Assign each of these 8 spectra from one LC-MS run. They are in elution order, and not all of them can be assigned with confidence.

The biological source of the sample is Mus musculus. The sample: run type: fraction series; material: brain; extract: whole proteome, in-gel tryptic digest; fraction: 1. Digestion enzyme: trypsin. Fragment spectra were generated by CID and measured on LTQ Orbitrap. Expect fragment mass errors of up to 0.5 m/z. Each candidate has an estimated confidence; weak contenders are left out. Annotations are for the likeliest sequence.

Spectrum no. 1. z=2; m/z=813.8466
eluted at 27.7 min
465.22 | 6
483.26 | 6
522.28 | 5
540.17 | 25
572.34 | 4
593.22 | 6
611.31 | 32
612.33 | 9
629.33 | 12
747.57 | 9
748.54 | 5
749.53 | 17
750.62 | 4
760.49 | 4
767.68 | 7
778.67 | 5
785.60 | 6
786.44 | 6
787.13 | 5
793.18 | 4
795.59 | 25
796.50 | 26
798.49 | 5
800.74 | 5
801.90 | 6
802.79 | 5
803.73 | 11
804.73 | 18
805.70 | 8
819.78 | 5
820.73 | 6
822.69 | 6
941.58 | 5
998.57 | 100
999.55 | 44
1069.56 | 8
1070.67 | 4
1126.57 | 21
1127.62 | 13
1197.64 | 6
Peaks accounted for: no ion series assigned
Peptide call: no peptide assigned

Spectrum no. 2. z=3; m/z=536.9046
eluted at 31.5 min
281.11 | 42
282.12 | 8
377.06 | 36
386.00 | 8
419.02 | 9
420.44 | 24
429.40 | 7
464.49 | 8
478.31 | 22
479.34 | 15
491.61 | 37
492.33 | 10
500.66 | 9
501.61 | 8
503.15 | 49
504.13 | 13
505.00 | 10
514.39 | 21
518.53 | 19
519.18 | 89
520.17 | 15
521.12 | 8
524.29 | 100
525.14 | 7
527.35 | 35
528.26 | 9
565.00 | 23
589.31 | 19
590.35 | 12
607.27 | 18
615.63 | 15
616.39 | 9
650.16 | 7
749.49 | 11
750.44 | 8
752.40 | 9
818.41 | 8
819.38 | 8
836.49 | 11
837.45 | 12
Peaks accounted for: 377.06 y3, 386.00 y6^2+, 429.40 y7^2+, 478.31 y4, 491.61 b9-H2O^2+, 500.66 b9^2+, 589.31 y5-H2O, 607.27 y5, 650.16 b12-H2O^2+, 752.40 y6-H2O, 837.45 b8
Peptide call: TPQ(+0.98)ASTYSYETSDR picked at isotope +2 0.70; else TPQASTYSYETSDR picked at isotope +3 0.15; else anything else 0.15

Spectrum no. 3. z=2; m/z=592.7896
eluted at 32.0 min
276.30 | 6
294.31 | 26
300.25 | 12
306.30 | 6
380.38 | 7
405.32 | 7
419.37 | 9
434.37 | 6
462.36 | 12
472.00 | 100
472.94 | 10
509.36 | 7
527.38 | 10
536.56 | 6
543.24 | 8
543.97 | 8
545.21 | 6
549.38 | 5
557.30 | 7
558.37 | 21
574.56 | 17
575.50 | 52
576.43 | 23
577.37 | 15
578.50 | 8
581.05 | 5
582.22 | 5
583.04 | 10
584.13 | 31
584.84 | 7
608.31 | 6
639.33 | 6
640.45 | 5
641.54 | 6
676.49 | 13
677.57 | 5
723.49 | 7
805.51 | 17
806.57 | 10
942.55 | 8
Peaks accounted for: 380.38 b3, 462.36 y3, 472.00 y7^2+, 509.36 b4, 527.38 y8-H2O^2+, 536.56 y8^2+, 577.37 y4, 584.13 parent-H2O^2+, 608.31 b5, 676.49 y5, 677.57 y5 isotope, 723.49 b6, 805.51 y6, 806.57 y6 isotope, 942.55 y7
Peptide call: LEHEVDLC(+71.04)R 0.70; else anything else 0.30

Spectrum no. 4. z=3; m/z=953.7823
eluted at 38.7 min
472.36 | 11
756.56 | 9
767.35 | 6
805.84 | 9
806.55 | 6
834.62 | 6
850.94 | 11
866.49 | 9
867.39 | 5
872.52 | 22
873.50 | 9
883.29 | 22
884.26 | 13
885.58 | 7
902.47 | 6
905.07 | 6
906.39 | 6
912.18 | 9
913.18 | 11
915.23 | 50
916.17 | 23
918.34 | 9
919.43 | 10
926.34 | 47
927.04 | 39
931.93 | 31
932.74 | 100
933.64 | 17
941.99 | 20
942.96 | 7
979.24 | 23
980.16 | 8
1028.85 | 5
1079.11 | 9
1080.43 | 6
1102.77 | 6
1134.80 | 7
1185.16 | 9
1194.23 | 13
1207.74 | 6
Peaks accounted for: 472.36 y4, 756.56 y7, 805.84 b15^2+, 866.49 y16^2+ or b24^3+, 885.58 y8, 902.47 b8, 915.23 y17^2+, 979.24 y18^2+, 1028.85 y19^2+, 1079.11 y20^2+, 1080.43 b20^2+, 1185.16 b22-H2O^2+, 1194.23 b22^2+, 1207.74 y22^2+
Peptide call: EDAEEQTVKPGPEEAM(+15.99)SEEGKVPLSR picked at isotope +1 0.90

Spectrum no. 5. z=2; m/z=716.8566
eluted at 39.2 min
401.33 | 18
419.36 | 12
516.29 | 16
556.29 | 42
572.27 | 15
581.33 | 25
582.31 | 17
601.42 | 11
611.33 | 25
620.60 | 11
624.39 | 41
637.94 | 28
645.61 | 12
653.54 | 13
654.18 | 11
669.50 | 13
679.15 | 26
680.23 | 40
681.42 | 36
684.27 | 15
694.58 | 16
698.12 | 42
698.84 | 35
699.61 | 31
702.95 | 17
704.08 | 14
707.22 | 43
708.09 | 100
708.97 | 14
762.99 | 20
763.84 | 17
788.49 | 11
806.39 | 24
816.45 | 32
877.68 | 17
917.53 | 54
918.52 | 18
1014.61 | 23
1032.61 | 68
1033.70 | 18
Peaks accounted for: 401.33 b4, 419.36 y4, 516.29 b5, 556.29 y5, 581.33 y10^2+, 637.94 y11^2+, 669.50 y6, 708.09 parent-H2O^2+, 816.45 y7, 917.53 y8, 918.52 y8 isotope, 1014.61 b9, 1032.61 y9, 1033.70 y9 isotope
Peptide call: ASLEN(+0.98)TFIHNTGK 0.99

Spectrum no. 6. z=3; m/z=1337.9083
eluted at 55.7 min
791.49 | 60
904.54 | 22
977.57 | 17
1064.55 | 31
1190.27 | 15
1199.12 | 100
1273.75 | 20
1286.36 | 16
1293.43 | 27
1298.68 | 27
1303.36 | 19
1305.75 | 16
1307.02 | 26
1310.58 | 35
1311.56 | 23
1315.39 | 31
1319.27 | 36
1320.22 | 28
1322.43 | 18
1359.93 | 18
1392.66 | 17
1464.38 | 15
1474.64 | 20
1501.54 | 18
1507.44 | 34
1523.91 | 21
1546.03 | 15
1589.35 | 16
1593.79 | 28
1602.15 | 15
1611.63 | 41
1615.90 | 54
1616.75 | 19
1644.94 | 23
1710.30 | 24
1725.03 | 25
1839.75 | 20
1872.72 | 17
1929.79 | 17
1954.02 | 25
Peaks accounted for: 791.49 y7, 904.54 y8, 977.57 y17^2+, 1064.55 y9, 1190.27 y21-H2O^2+, 1199.12 y21^2+, 1305.75 y11, 1307.02 y23^2+, 1310.58 b23^2+, 1392.66 y12, 1474.64 b26^2+, 1501.54 b13, 1523.91 y27-H2O^2+, 1589.35 y28^2+, 1611.63 b28^2+, 1615.90 b14, 1616.75 b14 isotope, 1725.03 y15, 1839.75 y16, 1872.72 b16, 1954.02 y17
Peptide call: VYDESIQLEHEGTNPC(+57.02)SVNN(+0.98)GDC(+57.02)SQLC(+57.02)LPTSETTR 0.80; else VYDESIQLEHEGTNPC(+57.02)SVN(+0.98)NGDC(+57.02)SQLC(+57.02)LPTSETTR 0.05; else anything else 0.15

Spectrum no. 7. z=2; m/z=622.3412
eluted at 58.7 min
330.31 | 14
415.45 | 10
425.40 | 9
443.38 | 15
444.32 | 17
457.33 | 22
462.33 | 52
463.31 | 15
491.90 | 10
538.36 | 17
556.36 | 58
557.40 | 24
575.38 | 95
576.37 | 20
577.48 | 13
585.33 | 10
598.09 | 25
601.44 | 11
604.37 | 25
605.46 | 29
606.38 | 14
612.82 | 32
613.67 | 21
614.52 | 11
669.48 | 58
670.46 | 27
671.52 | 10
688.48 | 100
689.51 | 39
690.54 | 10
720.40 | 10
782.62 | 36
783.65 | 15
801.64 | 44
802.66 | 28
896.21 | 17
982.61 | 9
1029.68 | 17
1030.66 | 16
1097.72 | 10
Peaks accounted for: 330.31 b3, 443.38 b4, 444.32 y3-H2O, 462.33 y3, 463.31 y3 isotope, 538.36 b5-H2O, 556.36 b5, 575.38 y4, 576.37 y4 isotope, 669.48 b6, 688.48 y5, 689.51 y5 isotope, 782.62 b7, 783.65 b7 isotope, 801.64 y6, 802.66 y6 isotope, 1029.68 y8, 1097.72 b9
Peptide call: VDDLLIIE(+57.02)EK 0.40; else VDDLLIIEE(+57.02)K 0.35; else anything else 0.25

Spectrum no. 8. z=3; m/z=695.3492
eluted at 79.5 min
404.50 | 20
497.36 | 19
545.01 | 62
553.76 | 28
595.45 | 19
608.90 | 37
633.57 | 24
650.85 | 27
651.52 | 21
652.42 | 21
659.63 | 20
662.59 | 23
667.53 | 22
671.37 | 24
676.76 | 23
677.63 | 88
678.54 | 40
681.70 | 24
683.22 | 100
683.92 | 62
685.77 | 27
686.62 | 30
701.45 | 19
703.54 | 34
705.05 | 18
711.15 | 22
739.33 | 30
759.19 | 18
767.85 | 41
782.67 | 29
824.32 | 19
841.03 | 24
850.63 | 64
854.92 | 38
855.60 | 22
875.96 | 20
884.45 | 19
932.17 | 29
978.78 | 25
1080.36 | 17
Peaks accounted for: 404.50 y4, 497.36 b9^2+, 545.01 b10-H2O^2+, 553.76 b10^2+, 608.90 b11-H2O^2+, 703.54 y7, 711.15 b13-H2O^2+, 841.03 b15^2+, 850.63 y8, 884.45 b16^2+, 932.17 b17-H2O^2+, 978.78 y18^2+ or y9
Peptide call: QLS(+79.97)PESLGTLQFGELSLGK 0.80; else QLSPES(+79.97)LGTLQFGELSLGK 0.05; else anything else 0.15